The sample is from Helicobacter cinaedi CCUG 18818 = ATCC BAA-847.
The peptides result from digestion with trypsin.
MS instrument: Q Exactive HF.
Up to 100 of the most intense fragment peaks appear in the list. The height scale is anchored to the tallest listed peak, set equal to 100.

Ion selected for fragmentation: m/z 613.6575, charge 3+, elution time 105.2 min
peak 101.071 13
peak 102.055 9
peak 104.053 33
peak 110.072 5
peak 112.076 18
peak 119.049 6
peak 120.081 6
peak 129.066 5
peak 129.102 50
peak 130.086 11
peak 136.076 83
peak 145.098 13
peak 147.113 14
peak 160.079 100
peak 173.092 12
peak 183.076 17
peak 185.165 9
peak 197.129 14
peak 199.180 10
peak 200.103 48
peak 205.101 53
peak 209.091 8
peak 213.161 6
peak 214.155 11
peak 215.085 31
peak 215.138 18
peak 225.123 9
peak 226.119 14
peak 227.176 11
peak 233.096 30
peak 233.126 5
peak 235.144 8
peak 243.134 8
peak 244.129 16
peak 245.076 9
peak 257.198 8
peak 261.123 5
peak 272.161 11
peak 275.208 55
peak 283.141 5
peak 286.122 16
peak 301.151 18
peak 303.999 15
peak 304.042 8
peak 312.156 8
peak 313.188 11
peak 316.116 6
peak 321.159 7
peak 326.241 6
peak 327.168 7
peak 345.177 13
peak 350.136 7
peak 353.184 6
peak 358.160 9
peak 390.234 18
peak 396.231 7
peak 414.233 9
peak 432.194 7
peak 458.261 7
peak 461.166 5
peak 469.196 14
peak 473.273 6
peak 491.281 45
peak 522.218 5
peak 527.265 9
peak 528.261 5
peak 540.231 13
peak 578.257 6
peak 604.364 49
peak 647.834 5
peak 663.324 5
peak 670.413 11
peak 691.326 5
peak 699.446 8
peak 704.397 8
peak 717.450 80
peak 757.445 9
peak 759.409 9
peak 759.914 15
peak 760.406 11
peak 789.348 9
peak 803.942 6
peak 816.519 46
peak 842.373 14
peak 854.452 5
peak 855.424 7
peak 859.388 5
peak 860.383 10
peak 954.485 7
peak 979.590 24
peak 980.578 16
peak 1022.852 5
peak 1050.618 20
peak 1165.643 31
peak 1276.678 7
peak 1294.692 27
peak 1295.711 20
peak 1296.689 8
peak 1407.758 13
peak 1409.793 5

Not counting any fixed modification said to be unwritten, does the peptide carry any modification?
Yes. Mods: deamidation on N7.

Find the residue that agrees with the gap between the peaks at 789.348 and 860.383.
Delta = 71.035; match: alanine (A) (residue mass 71.037).

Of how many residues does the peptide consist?
16 amino acid residues.

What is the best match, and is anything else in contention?
MTAQLEN[Deamidated]AYVLLTDKK
Est. probability: 99%

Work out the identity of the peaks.
101.071: imm(Q)
102.055: imm(E)
104.053: imm(M)
129.102: y1-H2O
130.086: y1-NH3
136.076: imm(Y)
145.098: TA-CO internal
147.113: y1
173.092: TA internal
185.165: VL-CO internal
197.129: LT-H2O internal
199.180: LL-CO internal
200.103: AQ internal
205.101: a2
213.161: VL internal
215.085: b2-H2O
215.138: LT internal
225.123: LE-H2O internal
227.176: LL internal
233.096: b2
243.134: LE internal
244.129: DK internal
245.076: EN[Deamidated] internal
257.198: y2-H2O
275.208: y2
283.141: TAQ-H2O internal
286.122: b3-H2O
301.151: TAQ internal
313.188: AQL internal
316.116: EN[Deamidated]A internal
326.241: VLL internal
327.168: TDK-H2O internal
345.177: TDK internal
350.136: N[Deamidated]AY internal
358.160: LEN[Deamidated] internal
390.234: y3
414.233: TAQL internal
432.194: b4
458.261: LTDK internal
473.273: y4-H2O
491.281: y4
527.265: b5-H2O
604.364: y5
699.446: y6-H2O
704.397: y12 2+
717.450: y6
759.409: y13-H2O 2+
759.914: y13-NH3 2+
789.348: b7
803.942: y14 2+
816.519: y7
842.373: b8-H2O
854.452: y15 2+
860.383: b8
979.590: y8
1050.618: y9
1165.643: y10
1276.678: y11-H2O
1294.692: y11
1407.758: y12

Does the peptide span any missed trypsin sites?
Missed sites: 1, after K15.